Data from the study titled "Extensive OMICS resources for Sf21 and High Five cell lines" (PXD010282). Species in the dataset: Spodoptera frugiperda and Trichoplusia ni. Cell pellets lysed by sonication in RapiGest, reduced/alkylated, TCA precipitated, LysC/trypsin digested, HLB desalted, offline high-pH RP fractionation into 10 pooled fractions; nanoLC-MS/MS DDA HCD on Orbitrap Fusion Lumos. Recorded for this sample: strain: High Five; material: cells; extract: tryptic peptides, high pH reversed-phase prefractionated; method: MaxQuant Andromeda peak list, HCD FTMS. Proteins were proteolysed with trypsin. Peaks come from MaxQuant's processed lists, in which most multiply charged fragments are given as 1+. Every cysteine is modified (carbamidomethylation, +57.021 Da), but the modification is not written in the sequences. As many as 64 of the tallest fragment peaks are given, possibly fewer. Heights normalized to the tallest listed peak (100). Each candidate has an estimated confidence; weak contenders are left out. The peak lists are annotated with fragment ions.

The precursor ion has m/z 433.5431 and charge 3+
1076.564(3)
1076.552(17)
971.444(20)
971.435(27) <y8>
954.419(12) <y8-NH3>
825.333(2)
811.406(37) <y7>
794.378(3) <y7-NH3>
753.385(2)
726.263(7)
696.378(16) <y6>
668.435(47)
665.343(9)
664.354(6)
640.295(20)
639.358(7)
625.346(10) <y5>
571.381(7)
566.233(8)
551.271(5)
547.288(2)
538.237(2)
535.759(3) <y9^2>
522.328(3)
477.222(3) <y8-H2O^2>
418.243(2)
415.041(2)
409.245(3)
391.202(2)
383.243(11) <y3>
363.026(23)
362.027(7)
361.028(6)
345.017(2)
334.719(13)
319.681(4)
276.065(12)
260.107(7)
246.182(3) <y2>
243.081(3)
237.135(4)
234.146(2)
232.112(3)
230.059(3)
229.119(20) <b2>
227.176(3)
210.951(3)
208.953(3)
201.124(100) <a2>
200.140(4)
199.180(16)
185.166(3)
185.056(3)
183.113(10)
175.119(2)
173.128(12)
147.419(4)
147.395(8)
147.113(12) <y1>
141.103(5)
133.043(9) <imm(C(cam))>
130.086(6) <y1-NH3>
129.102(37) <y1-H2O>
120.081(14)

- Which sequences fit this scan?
  DLVCDANQHVK
Probability: 99%

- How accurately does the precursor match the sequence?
  That is an error of -0.8 ppm, since the calculated m/z is 433.5434.

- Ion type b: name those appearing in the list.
  b2.

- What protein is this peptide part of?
  Protein phosphatase PP2A regulatory subunit A (LOC118270367, A0A9R0D6C8, Spodoptera frugiperda), residues 334 to 344 (shared; other genes: 2).